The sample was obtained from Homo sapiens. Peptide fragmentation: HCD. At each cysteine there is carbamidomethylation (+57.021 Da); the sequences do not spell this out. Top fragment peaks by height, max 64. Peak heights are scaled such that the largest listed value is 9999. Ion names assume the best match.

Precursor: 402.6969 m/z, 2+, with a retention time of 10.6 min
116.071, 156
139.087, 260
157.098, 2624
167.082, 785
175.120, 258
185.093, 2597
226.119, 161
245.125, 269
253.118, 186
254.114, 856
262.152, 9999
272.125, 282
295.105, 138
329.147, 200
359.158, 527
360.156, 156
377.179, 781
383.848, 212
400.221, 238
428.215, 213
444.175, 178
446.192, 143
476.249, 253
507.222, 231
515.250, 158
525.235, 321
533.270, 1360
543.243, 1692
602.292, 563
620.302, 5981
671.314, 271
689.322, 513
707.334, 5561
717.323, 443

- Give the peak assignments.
  175.120 y1, 262.152 y2, 377.179 y3, 476.249 y4, 533.270 y5, 620.302 y6, 707.334 y7, 185.093 b2, 272.125 b3, 329.147 b4, 428.215 b5, 543.243 b6, 245.125 y2-NH3, 360.156 y3-NH3, 602.292 y6-H2O, 689.322 y7-H2O, 167.082 b2-H2O, 254.114 b3-H2O, 525.235 b6-H2O, 157.098 a2, 400.221 a5, 515.250 a6, 359.158 internal SGVD

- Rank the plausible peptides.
  PSSGVDSR
Est. probability: 99%

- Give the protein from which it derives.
  Dual E2 ubiquitin-conjugating enzyme/E3 ubiquitin-protein ligase BIRC6 (BIRC6, Q9NR09), residues 443 to 450.